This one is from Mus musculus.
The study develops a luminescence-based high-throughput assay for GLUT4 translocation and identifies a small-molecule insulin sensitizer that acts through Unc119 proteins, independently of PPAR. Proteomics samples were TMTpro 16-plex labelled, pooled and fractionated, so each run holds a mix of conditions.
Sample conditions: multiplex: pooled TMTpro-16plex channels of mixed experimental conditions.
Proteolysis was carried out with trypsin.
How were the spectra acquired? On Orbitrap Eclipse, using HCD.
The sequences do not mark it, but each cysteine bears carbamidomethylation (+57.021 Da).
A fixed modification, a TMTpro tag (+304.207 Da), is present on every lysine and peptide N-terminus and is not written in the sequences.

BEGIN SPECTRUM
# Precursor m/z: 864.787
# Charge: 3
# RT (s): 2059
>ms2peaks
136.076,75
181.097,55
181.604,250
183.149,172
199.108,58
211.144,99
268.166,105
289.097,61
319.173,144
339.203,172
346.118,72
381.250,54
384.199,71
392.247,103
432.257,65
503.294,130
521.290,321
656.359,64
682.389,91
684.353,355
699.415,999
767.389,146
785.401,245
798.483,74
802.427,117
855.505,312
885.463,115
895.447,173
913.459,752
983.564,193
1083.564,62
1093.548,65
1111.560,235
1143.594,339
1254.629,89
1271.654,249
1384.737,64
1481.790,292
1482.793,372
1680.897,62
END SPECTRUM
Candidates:
  SEYTQPTPIQCQGVPVALSGR (99%)
Formula: C106[13C]7H183N29[15N]2O36S
Protein: ATP-dependent RNA helicase DDX42 (Ddx42, Q810A7)
Residues: 271-291
Protein's organism: Mus musculus
Observed mass: 2591.339 Da
Interpreted peaks:
- 319.173: y3
- 432.257: y4
- 503.294: y5
- 699.415: y7
- 798.483: y8
- 855.505: y9
- 983.564: y10
- 1143.594: y11
- 1271.654: y12
- 1384.737: y13
- 1481.790: y14
- 392.247: b1
- 521.290: b2
- 684.353: b3
- 785.401: b4
- 913.459: b5
- 1111.560: b7
- 682.389: y7-NH3
- 1254.629: y12-NH3
- 767.389: b4-H2O
- 895.447: b5-H2O
- 1093.548: b7-H2O
- 656.359: a3
- 885.463: a5
- 1083.564: a7
- 181.097: PT-H2O internal
- 183.149: PI-CO internal
- 199.108: PT internal
- 211.144: PI internal
- 268.166: PVA internal
- 289.097: QC internal
- 339.203: PIQ internal
- 346.118: CQG internal
- 381.250: PVAL internal
- 136.076: immonium Y
- 1482.793: y14+i